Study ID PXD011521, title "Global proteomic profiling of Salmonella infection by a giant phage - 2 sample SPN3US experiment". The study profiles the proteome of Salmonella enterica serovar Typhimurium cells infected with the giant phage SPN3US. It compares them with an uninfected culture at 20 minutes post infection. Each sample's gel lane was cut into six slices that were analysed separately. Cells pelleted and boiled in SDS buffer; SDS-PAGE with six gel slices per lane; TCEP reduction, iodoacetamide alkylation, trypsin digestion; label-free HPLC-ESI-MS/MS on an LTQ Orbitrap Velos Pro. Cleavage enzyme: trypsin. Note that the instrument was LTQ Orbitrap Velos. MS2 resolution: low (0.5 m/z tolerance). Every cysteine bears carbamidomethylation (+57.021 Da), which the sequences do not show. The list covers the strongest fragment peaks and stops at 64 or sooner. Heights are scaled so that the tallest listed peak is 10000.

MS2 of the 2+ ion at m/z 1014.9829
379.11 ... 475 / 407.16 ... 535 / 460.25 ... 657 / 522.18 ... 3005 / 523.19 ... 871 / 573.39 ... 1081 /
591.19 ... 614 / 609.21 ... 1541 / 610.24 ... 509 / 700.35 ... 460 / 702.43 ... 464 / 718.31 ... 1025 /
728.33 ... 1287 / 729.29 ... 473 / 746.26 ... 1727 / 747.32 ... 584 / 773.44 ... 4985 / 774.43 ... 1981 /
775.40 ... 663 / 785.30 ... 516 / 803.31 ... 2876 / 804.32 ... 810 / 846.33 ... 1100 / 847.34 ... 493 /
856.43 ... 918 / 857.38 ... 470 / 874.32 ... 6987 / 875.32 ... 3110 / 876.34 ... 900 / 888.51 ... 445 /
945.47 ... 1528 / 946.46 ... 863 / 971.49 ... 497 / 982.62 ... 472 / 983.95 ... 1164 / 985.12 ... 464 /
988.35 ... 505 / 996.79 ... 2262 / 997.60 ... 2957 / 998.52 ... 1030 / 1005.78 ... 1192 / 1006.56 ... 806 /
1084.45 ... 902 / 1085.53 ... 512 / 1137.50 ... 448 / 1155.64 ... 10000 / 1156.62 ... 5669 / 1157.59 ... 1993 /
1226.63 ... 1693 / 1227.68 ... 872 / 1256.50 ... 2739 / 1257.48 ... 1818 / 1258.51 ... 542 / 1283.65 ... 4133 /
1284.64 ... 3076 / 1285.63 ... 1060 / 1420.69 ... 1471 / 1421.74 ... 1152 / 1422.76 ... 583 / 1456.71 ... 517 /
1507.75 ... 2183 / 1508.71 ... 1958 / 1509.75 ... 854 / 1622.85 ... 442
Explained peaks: 460.25 [y4]; 573.39 [y5]; 702.43 [y6]; 773.44 [y7]; 888.51 [y8]; 945.47 [y9]; 1155.64 [y11]; 1226.63 [y12]; 1283.65 [y13]; 1420.69 [y14]; 1507.75 [y15]; 1622.85 [y16]; 407.16 [b4]; 522.18 [b5]; 609.21 [b6]; 746.26 [b7]; 803.31 [b8]; 874.32 [b9]; 971.49 [b10]; 1084.45 [b11]; 1256.50 [b13]; 1456.71 [b15]; 1137.50 [y11-18]; 591.19 [b6-18]; 728.33 [b7-18]; 785.30 [b8-18]; 856.43 [b9-18]; 379.11 [a4]; 718.31 [a7]; 846.33 [a9]; 1005.78 [precursor-18^2]; 523.19 [b5 13C]; 610.24 [b6 13C]; 747.32 [b7 13C]; 774.43 [y7 13C]; 804.32 [b8 13C]; 875.32 [b9 13C]; 946.46 [y9 13C]; 1085.53 [b11 13C]; 1156.62 [y11 13C]; 1227.68 [y12 13C]; 1257.48 [b13 13C]; 1284.64 [y13 13C]; 1421.74 [y14 13C]; 1508.71 [y15 13C]
Best candidate: [Gln->pyro-Glu]-QGTHDSHGAPLGDAEIALTR
Certainty: high
Elemental formula: C85H133N27O31; Monoisotopic mass: 2027.9661 Da; Mass error: -7.3 ppm; Share of listed intensity explained: 82%; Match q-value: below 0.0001; Precursor neutral mass: 2027.951 Da